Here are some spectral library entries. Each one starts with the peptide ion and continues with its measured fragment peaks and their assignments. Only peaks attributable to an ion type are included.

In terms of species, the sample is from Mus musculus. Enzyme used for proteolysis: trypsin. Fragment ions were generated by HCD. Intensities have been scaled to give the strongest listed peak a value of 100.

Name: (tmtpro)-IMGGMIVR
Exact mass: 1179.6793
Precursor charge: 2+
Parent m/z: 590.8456
peak_mz	Int. (%)	assignment
157.109	3	y(1)-H2O
158.092	13	y(1)-NH3
175.119	100	y(1)
246.091	6	internal-MGG
257.161	21	y(2)-NH3
274.187	6	y(2)
305.215	11	cleaved tag
359.175	4	internal-GGMI
370.245	5	y(3)-NH3
377.131	5	internal-MGGM
387.272	4	y(3)
390.304	16	a(1)
418.299	41	b(1)
549.339	12	b(2)
575.336	3	y(5)
581.843	9	parent-H2O++
606.361	6	b(3)
632.355	20	y(6)
663.382	37	b(4)
746.368	6	y(7)-NH3
763.396	65	y(7)
766.427	13	a(5)
794.422	99	b(5)
879.511	7	a(6)
907.507	68	b(6)
978.586	3	a(7)
1006.580	33	b(7)
Chance of being right: 99%